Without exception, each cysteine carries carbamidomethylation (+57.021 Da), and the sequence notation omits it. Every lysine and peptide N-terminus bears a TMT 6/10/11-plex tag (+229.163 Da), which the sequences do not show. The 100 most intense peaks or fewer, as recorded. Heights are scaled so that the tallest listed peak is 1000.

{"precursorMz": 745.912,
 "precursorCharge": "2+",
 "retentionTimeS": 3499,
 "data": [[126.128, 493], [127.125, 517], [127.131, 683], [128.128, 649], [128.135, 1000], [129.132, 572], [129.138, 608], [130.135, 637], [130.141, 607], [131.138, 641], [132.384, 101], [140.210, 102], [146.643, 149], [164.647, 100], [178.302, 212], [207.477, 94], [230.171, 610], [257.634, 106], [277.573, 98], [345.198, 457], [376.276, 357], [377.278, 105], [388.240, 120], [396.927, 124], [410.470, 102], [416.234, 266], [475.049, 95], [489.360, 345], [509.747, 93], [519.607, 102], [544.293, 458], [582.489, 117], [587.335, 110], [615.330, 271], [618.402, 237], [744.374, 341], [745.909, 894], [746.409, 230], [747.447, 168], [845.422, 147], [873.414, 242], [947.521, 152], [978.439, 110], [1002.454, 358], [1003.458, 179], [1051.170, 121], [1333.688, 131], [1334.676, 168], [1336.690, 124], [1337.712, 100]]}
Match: DAQAEEEIK, high
PTMs: only the fixed ones | Chemical formula: C58[13C]8H109N13[15N]2O23 | Monoisotopic mass: 1489.8030 Da | Intensity explained: 81% | Cleavages seen: 7 of 8 | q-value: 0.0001 | From protein: Structural maintenance of chromosomes protein 1A (Smc1a, Q9CU62) | Position in protein: 992-1000
Peaks accounted for:
- y1 +K, 376.276
- y2 +I, 489.360
- y3 +E, 618.402
- y6 +AEE, 947.521
- b1 +D, 345.198
- b2 +A, 416.234
- b3 +Q, 544.293
- b4 +A, 615.330
- b6 +EE, 873.414
- b7 +E, 1002.454
- a2, 388.240
- a4, 587.335
- a6, 845.422
- precursor^2, 745.909
- tag ion, 230.171
- tag reporter, 126.128
- tag reporter, 127.125
- tag reporter, 127.131
- tag reporter, 128.128
- tag reporter, 128.135
- tag reporter, 129.132
- tag reporter, 129.138
- tag reporter, 130.135
- tag reporter, 130.141
- tag reporter, 131.138
- y1+i, 377.278
- precursor^2+i, 746.409
- b7+i, 1003.458

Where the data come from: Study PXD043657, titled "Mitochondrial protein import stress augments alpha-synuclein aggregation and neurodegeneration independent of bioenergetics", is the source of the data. Species: Mus musculus. Sample conditions: material: spinal cord, Triton X-100 insoluble fraction; extract: 0.5% Triton X-100 insoluble fraction. Enzyme used for proteolysis: trypsin. MS used: Orbitrap Fusion Lumos.